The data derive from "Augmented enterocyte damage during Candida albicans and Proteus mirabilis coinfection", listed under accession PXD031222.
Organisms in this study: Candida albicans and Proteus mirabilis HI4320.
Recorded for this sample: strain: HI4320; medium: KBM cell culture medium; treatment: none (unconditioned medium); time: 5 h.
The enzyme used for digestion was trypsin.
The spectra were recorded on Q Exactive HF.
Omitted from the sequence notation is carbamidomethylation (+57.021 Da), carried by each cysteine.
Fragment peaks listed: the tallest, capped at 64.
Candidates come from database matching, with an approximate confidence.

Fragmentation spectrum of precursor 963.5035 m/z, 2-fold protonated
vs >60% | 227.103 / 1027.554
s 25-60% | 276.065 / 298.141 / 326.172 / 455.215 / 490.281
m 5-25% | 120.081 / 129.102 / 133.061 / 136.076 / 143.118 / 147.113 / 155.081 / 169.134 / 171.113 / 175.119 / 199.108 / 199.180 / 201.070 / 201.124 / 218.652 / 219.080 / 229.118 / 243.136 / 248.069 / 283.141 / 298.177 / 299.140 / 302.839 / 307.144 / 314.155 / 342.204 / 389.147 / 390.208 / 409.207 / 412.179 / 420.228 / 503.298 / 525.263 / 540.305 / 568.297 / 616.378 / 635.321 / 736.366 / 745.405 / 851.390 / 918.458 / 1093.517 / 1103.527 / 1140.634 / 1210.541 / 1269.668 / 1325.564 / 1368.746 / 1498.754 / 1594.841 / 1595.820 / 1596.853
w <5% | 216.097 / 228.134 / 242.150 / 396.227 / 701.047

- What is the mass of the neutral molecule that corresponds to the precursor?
  That works out to 1924.992 Da: (m/z − 1.00728) × 2.

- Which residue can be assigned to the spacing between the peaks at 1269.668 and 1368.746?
  Peak-to-peak difference 99.078; matches valine (V), residue mass 99.068.

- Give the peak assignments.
  y1 +R: 175.119
y3 +SQ: 390.208
y4 +I: 503.298
y5 +L: 616.378
y9: 1027.554
y10 +L: 1140.634
y11 +E: 1269.668
y12 +V: 1368.746
y14 +PE: 1594.841
b2 +MS: 219.080
b2-H2O: 201.070
b3-H2O: 314.155
b10-NH3: 1093.517
internal-PNA: 283.141
internal-SIP: 298.177
internal-PEV: 326.172
internal-VEL: 342.204
internal-LPNA: 396.227
internal-PNAE: 412.179
internal-PEVE: 455.215
internal-PNAEL: 525.263
internal-PEVEL: 568.297

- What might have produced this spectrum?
  - MSIPEVELPNAELISQR [very high, 99%]

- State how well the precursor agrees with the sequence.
  A theoretical m/z of 963.5037 puts the error at -0.2 ppm.